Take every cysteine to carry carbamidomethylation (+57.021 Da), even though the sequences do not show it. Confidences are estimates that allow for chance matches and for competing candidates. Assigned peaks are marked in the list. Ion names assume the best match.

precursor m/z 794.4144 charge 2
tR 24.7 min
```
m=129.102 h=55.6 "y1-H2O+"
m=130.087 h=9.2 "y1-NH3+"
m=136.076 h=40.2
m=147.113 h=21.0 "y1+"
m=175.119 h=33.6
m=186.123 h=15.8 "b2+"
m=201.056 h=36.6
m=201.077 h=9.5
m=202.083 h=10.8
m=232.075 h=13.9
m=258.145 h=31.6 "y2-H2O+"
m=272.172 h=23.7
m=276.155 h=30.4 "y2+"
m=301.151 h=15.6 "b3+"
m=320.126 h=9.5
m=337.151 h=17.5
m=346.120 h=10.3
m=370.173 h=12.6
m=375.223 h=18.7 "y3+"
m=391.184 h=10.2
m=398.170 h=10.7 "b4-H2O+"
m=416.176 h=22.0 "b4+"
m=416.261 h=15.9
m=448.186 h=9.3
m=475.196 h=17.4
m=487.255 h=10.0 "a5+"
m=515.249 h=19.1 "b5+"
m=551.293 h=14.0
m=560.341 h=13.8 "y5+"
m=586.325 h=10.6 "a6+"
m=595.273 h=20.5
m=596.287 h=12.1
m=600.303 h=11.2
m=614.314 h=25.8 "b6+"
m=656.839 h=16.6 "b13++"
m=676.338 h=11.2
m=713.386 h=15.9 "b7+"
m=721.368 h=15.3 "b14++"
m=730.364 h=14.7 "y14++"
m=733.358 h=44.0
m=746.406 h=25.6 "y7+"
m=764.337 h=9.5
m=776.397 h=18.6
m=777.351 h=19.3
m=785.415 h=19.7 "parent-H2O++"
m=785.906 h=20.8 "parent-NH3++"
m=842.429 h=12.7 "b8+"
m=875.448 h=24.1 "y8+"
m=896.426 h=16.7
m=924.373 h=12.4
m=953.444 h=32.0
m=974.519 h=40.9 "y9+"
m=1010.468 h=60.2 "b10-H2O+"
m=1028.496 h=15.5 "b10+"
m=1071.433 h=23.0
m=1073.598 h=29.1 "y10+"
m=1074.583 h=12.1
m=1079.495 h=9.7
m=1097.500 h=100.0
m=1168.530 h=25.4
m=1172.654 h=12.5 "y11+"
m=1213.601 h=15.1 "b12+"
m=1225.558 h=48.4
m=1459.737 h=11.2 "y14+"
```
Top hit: KGDDVVVEGEGKVEK
Match confidence: high
Mods: none
Formula: C67H114N18O26
Error: -0.6 ppm
Explained intensity: 48%
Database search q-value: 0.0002
Protein match: Uncharacterized protein (GEV33_007306, A0A8J6HB07)
Measured neutral mass: 1586.814 Da
Order taken from the database: G9-E10, G11-K12

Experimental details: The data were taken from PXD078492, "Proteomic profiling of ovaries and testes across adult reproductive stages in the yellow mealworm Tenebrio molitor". The material is from Tenebrio molitor. Experimental condition: material: ovary; time: 1 days post-eclosion. Proteins were proteolysed with trypsin. The fragmentation method was HCD, and the measurements were made on Q Exactive HF.